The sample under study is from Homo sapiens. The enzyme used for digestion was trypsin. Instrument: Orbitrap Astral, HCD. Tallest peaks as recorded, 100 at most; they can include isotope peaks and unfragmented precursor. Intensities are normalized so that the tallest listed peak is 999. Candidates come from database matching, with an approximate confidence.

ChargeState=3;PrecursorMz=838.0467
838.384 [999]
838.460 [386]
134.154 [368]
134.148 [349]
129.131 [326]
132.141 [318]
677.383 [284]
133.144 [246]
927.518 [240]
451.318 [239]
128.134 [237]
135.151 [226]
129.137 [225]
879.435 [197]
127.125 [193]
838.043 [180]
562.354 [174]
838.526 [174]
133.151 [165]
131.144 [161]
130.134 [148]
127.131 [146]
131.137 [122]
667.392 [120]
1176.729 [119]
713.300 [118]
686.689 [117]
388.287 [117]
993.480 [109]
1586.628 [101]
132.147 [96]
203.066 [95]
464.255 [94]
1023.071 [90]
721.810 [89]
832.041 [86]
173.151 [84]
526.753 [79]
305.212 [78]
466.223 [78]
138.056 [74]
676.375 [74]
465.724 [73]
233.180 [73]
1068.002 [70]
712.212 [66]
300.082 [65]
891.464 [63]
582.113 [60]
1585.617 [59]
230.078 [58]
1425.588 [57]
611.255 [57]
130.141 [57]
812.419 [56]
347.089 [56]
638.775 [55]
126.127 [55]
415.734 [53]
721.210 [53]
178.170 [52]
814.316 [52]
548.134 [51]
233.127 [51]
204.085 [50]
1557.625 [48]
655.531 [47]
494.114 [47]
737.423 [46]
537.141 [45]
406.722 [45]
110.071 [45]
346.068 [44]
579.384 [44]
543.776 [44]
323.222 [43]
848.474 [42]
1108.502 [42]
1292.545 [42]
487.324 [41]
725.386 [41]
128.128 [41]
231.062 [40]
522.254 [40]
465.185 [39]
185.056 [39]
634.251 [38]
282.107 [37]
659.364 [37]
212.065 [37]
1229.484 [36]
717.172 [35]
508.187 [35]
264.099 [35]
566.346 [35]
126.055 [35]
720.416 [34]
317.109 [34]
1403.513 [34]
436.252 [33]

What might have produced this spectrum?
[TMTpro]-GSLDSDNDDSDC[Carbamidomethyl]PYSEK[TMTpro] (0.99)

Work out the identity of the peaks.
  126.127 reporter
  127.125 reporter
  127.131 reporter
  128.128 reporter
  128.134 reporter
  129.131 reporter
  129.137 reporter
  130.134 reporter
  130.141 reporter
  131.137 reporter
  131.144 reporter
  132.141 reporter
  132.147 reporter
  133.144 reporter
  133.151 reporter
  134.148 reporter
  134.154 reporter
  135.151 reporter
  305.212 intact tag
  317.109 int(SDN)
  406.722 y4-H2O(2+)
  415.734 y4(2+)
  451.318 y1
  464.255 y5(2+)
  508.187 int(C[Carbamidomethyl]PYS)
  562.354 b3
  659.364 b4-H2O
  667.392 y3
  677.383 b4
  832.041 precursor-H2O(3+)
  838.043 precursor(3+)
  879.435 b6
  927.518 y5
  993.480 b7
  1108.502 b8
  1292.545 b10-H2O
  1425.588 b11
  1557.625 a12
  1585.617 b12
  1586.628 b12+i

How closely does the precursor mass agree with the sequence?
Expected m/z 838.0474; deviation -0.9 ppm.